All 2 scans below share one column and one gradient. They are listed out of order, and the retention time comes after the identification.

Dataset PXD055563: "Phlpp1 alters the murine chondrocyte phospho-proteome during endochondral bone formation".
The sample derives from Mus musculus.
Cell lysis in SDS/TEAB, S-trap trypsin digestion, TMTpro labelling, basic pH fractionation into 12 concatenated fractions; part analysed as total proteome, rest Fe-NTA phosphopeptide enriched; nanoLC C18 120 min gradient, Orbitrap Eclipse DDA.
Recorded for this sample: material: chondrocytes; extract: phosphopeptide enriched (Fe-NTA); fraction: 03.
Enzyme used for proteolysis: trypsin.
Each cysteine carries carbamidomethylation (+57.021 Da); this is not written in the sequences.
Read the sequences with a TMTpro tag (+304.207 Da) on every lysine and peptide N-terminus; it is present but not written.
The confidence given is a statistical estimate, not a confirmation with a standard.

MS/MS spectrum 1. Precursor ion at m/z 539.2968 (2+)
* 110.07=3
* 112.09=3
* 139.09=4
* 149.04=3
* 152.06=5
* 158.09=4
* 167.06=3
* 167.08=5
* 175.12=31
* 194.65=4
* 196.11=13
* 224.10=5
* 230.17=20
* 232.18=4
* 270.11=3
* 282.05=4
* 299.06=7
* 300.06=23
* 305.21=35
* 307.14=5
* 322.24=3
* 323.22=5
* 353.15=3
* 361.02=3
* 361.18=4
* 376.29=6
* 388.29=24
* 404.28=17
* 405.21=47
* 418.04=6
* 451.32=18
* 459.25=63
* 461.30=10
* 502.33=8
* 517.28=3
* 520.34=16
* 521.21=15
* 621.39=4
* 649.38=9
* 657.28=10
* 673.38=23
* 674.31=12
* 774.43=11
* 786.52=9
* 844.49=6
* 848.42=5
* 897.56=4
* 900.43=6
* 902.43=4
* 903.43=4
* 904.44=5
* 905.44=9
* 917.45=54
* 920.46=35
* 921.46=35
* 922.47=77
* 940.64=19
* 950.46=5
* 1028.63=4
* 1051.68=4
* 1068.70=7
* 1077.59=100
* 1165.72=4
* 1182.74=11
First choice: VGPDTER
Confidence: 0.98
What each peak is: 112.09 (immonium R-17), 158.09 (y1-17), 175.12 (y1), 305.21 (intact tag), 376.29 (a1), 404.28 (b1), 405.21 (y3), 461.30 (b2), 657.28 (y6-17), 673.38 (b4), 674.31 (y6), 774.43 (b5), 1077.59 (precursor)
tR = 34.2 min

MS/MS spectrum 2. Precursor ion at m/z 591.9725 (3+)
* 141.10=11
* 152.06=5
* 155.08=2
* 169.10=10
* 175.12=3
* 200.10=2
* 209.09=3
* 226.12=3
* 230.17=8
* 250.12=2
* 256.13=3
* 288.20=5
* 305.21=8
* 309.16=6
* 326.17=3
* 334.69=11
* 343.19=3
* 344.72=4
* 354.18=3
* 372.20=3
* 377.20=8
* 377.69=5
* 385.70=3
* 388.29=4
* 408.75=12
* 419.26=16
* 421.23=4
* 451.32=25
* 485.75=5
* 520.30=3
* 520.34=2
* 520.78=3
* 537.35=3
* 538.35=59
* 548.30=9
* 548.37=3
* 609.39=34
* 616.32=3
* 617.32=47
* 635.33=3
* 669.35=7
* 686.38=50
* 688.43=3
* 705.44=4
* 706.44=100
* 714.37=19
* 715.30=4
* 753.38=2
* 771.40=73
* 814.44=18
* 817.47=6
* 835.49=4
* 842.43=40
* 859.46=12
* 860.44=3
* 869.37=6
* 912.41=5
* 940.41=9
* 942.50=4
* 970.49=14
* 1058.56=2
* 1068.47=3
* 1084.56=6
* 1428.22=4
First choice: NES[Phospho]PGAQPASK
Confidence: 0.99
What each peak is: 141.10 (internal PA-28), 155.08 (internal PG), 169.10 (internal PA), 200.10 (internal AQ), 226.12 (internal QP), 256.13 (internal PAS), 305.21 (intact tag), 344.72 (y4-18^2), 354.18 (internal PGAQ), 408.75 (y5-18^2), 419.26 (b1), 451.32 (y1), 520.30 (a2), 520.34 (y2-18), 538.35 (y2), 548.30 (b2), 609.39 (y3), 617.32 (b3-98), 688.43 (y4-18), 706.44 (y4), 714.37 (b4-98), 715.30 (b3), 771.40 (b5-98), 817.47 (y5-17), 842.43 (b6-98), 869.37 (b5), 912.41 (a6), 940.41 (b6), 970.49 (b7-98), 1068.47 (b7)
tR = 42.5 min